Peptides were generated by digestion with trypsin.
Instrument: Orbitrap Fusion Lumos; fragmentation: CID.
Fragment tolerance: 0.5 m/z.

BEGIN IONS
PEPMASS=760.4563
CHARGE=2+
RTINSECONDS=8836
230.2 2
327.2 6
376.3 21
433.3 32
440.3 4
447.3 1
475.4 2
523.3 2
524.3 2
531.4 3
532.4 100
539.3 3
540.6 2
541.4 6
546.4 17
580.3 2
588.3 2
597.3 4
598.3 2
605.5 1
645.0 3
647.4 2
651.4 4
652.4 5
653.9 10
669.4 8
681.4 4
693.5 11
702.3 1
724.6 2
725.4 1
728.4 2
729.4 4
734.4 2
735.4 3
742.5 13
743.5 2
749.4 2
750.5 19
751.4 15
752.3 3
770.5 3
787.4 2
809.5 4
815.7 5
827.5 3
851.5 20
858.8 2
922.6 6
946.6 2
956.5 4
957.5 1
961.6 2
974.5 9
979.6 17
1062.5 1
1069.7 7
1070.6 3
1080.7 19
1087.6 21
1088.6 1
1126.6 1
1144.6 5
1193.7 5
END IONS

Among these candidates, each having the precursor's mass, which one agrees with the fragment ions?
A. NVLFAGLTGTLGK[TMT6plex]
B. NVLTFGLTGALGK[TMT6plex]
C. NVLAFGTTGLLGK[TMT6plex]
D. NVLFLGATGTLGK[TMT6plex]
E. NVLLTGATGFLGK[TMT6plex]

The answer is E.

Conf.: 0.99
Matched peaks:
- b3, 327.2
- y1, 376.3
- y2, 433.3
- b4, 440.3
- b5-H2O, 523.3
- b5, 541.4
- y3, 546.4
- b6-H2O, 580.3
- y10^2, 597.3
- b6, 598.3
- b7-H2O, 651.4
- b7-NH3, 652.4
- y11^2, 653.9
- b7, 669.4
- y4, 693.5
- a8, 742.5
- y5, 750.5
- b8, 770.5
- b9-H2O, 809.5
- b9, 827.5
- y6, 851.5
- y7, 922.6
- a10, 946.6
- b10-H2O, 956.5
- b10, 974.5
- y8, 979.6
- b11-H2O, 1069.7
- y9, 1080.7
- b11, 1087.6
- b11 M+1, 1088.6
- b12, 1144.6
- y10, 1193.7